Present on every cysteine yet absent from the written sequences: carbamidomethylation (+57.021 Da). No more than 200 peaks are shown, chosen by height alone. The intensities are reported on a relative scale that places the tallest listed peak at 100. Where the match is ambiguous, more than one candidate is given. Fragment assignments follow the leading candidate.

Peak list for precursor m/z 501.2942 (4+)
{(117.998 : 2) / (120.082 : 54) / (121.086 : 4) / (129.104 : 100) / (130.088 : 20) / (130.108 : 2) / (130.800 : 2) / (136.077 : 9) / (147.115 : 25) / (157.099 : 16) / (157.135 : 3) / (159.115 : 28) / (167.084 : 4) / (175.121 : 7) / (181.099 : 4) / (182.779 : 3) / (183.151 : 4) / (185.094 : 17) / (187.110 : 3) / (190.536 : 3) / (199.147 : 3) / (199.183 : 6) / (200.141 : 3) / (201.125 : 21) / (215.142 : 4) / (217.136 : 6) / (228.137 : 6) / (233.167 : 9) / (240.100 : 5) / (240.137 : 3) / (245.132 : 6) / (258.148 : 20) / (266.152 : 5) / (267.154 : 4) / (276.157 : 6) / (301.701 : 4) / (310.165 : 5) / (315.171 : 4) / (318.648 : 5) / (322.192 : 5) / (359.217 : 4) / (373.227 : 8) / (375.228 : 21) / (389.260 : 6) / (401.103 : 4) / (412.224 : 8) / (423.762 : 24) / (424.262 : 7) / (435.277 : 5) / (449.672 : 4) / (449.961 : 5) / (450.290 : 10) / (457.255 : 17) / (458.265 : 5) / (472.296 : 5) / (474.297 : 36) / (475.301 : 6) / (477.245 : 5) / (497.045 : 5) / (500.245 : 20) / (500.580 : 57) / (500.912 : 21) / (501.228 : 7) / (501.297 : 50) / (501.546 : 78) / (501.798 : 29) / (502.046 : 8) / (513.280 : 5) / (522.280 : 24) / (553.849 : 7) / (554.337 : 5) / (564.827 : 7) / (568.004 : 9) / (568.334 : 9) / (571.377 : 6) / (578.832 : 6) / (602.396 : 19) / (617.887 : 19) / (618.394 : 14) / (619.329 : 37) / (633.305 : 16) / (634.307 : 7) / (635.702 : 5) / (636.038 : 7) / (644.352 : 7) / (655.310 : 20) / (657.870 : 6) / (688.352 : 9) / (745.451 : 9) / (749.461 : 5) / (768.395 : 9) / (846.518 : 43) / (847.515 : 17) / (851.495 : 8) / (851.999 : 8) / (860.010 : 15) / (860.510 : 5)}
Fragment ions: 129.104 is y_1-H2O; 501.546 is precursor^4 iso1; 120.082 is immonium F; 501.297 is precursor^4; 846.518 is y_7; 474.297 is y_4; 501.798 is precursor^4 iso2; 159.115 is internal SV-CO; 147.115 is y_1; 423.762 is y_7^2; 522.280 is b_9^2; 375.228 is y_3; 130.088 is y_1-NH3; 655.310 is b_6; 258.148 is y_2-H2O; 602.396 is y_5; 617.887 is y_10^2; 185.094 is b_2; 847.515 is y_7 iso1; 157.099 is a_2; 860.010 is y_14^2; 618.394 is y_10^2 iso1; 768.395 is b_7; 851.999 is y_14-NH3^2 iso1; 412.224 is b_4; 502.046 is precursor^4 iso3; 851.495 is y_14-NH3^2; 373.227 is internal PFK; 424.262 is y_7^2 iso1; 636.038 is y_16^3 iso1; 245.132 is internal PF; 578.832 is b_10^2; 217.136 is internal PF-CO; 389.260 is internal IKF; 228.137 is internal VQ; 475.301 is y_4 iso1; 276.157 is y_2; 860.510 is y_14^2 iso1; 513.280 is b_9-H2O^2; 749.461 is y_6; 635.702 is y_16^3; 449.961 is y_11^3; 472.296 is internal PFKV; 266.152 is b_3-H2O; 497.045 is precursor-NH3^4; 301.701 is y_5^2; 315.171 is internal SVQ; 121.086 is immonium F iso1; 167.084 is b_2-H2O; 187.110 is internal SV; 200.141 is internal VQ-CO; 199.147 is internal VV; 130.108 is y_1-H2O iso1
Shortlist:
* PSVQQDIKFLPFKVVEK | 99%
Mods: none
Theoretical neutral mass: 2001.1299 Da
Matched intensity: 69%
Stretches of unproven order: Q5-D6, K8-F9

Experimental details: Origin (species): Homo sapiens. How were the ions fragmented? By HCD.